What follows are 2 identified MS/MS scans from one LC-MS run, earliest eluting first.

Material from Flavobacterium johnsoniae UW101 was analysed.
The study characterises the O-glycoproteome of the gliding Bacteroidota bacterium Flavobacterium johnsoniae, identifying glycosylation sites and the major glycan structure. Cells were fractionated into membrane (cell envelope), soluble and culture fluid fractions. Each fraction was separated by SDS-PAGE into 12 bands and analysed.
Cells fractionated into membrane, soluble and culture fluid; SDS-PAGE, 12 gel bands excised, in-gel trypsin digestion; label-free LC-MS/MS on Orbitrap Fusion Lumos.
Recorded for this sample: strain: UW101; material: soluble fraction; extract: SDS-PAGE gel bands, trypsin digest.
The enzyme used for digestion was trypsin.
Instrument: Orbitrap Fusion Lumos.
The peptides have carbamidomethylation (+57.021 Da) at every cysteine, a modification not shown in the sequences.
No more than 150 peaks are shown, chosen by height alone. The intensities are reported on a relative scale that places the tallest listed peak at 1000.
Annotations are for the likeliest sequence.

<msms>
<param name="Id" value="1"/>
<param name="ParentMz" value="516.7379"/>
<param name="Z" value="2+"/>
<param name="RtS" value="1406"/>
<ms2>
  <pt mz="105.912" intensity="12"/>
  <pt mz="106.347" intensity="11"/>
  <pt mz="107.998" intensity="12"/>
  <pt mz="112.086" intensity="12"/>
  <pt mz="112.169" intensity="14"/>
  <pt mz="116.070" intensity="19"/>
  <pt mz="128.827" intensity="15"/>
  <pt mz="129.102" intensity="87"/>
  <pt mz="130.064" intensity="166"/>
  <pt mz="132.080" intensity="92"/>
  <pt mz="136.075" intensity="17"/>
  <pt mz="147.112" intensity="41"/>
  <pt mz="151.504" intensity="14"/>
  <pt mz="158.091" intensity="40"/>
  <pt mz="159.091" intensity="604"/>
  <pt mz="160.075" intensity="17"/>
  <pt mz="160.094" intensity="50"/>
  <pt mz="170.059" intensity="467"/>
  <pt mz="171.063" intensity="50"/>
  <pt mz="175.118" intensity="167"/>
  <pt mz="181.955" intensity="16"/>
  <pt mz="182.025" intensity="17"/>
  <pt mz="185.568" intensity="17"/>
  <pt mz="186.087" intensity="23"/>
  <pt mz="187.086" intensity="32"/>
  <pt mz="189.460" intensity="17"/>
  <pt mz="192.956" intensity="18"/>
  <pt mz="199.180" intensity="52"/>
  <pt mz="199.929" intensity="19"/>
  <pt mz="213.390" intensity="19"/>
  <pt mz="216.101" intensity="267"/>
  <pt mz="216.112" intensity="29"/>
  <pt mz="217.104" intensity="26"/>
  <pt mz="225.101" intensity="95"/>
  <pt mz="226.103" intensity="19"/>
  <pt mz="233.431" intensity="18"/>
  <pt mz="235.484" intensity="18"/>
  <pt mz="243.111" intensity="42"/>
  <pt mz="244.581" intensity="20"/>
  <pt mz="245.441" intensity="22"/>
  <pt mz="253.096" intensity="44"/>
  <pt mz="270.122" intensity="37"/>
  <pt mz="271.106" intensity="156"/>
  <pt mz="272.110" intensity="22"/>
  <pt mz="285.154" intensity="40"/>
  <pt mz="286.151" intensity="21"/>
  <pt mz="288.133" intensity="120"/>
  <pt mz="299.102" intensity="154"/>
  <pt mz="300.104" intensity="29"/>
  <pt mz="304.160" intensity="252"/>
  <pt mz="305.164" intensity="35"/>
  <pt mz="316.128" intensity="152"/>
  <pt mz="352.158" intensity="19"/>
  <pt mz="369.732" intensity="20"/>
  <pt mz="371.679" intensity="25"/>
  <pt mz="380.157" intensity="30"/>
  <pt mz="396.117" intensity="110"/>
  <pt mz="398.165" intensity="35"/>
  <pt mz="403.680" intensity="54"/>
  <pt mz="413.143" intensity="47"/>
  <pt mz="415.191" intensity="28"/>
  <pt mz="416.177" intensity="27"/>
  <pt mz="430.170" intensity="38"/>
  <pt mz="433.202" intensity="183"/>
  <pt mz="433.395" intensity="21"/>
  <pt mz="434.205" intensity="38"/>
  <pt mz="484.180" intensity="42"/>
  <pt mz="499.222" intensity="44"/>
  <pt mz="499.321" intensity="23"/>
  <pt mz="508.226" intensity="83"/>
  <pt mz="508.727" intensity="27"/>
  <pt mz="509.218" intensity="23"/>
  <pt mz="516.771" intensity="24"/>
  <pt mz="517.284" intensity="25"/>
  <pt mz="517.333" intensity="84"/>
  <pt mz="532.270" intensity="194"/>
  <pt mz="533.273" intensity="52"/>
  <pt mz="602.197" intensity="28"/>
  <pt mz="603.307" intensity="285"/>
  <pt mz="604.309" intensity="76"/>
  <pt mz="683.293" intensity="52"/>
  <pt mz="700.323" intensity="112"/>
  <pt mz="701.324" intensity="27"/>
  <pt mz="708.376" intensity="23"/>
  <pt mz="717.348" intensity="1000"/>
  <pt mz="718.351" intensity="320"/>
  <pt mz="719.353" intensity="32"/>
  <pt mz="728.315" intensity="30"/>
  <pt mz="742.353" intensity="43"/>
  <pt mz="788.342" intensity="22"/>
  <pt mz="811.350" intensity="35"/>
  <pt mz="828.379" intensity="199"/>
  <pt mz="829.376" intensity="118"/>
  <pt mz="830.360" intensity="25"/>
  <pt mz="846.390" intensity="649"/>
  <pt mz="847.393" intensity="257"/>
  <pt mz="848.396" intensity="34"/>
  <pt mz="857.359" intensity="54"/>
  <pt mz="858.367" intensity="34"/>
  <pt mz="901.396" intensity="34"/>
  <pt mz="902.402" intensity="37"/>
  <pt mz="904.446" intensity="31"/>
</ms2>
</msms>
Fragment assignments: 175.118 = y1 +R, 304.160 = y2 +E, 433.202 = y3 +E, 532.270 = y4 +V, 603.307 = y5 +A, 717.348 = y6 +N, 846.390 = y7 +E, 316.128 = b2 +WE, 430.170 = b3 +N, 158.091 = y1-NH3, 286.151 = y2-H2O, 415.191 = y3-H2O, 416.177 = y3-NH3, 700.323 = y6-NH3, 828.379 = y7-H2O, 413.143 = b3-NH3, 484.180 = b4-NH3, 288.133 = a2, 508.226 = prec-NH3 2+, 186.087 = int. NA, 285.154 = int. NAV, 112.086 = imm(R-NH3), 159.091 = imm(W), 160.094 = imm(W) iso1, 305.164 = y2 iso1, 434.205 = y3 iso1, 508.727 = prec-NH3 2+ iso1, 533.273 = y4 iso1, 604.309 = y5 iso1, 701.324 = y6-NH3 iso1, 718.351 = y6 iso1, 719.353 = y6 iso2, 829.376 = y7-H2O iso1, 847.393 = y7 iso1, 848.396 = y7 iso2
Proposed peptide: WENAVEER
Conf.: 0.99
Chemical formula: C44H65N13O16; Bond coverage: 7 of 7; Protein match: Phosphoribosylformylglycinamidine synthase (purL, A5FAQ1)

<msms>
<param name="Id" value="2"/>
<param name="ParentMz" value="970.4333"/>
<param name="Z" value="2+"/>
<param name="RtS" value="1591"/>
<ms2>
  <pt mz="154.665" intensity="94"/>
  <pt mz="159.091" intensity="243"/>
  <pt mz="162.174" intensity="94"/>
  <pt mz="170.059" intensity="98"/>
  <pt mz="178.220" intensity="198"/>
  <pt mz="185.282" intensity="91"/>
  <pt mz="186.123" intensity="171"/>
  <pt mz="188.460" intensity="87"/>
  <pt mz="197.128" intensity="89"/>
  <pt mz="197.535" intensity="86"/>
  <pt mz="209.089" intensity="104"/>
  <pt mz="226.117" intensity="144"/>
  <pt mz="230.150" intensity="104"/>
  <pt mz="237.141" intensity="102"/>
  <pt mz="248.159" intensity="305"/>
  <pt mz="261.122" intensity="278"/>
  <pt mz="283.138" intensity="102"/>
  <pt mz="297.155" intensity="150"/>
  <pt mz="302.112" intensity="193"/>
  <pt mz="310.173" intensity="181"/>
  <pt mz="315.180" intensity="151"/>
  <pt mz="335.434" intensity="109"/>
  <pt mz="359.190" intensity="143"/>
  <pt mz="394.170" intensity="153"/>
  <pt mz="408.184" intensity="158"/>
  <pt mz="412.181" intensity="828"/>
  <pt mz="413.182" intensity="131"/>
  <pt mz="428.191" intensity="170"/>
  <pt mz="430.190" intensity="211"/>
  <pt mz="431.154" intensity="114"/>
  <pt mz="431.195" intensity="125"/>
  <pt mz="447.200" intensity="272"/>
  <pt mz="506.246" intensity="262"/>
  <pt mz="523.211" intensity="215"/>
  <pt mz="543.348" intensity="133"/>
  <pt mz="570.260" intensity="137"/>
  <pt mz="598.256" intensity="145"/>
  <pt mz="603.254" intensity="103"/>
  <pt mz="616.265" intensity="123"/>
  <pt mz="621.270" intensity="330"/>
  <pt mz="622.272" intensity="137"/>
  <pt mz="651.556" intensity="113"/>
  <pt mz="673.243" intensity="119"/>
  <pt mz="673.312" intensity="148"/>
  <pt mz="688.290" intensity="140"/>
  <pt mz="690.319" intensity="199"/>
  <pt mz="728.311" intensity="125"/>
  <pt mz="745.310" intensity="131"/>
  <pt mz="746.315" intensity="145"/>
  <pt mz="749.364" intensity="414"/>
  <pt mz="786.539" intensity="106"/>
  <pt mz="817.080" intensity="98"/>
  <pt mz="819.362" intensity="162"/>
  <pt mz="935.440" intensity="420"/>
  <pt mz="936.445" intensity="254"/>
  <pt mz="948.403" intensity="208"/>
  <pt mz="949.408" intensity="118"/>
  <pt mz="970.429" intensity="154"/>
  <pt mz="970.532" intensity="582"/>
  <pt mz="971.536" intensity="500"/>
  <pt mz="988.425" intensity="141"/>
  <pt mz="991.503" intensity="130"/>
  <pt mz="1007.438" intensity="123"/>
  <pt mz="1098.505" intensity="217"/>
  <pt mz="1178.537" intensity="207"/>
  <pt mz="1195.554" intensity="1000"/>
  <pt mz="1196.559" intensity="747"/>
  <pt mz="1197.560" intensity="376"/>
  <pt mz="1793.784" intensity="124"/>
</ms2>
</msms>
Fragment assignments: 248.159 = y2 +TK, 506.246 = y4 +EE, 621.270 = y5 +D, 749.364 = y6 +K, 935.440 = y7 +W, 1098.505 = y8 +Y, 1195.554 = y9 +P, 430.190 = b4, 616.265 = b5 +W, 745.310 = b6 +E, 230.150 = y2-H2O, 359.190 = y3-H2O, 603.254 = y5-H2O, 1178.537 = y9-NH3, 297.155 = b3-H2O, 412.181 = b4-H2O, 598.256 = b5-H2O, 970.429 = prec 2+, 186.123 = int. GK, 261.122 = int. PY, 302.112 = int. DW, 315.180 = int. WK, 413.182 = int. WEP, 431.154 = int. DWE, 447.200 = int. PYW, 690.319 = int. PYWKD, 819.362 = int. PYWKDE, 159.091 = imm(W), 431.195 = b4 iso1, 622.272 = y5 iso1, 936.445 = y7 iso1, 1196.559 = y9 iso1, 1197.560 = y9 iso2
Proposed peptide: EGKDWEPYWKDEETK
Conf.: 0.99
Chemical formula: C88H122N20O30; Bond coverage: 9 of 14; Protein match: Methionine--tRNA ligase (metG, A5FLM7)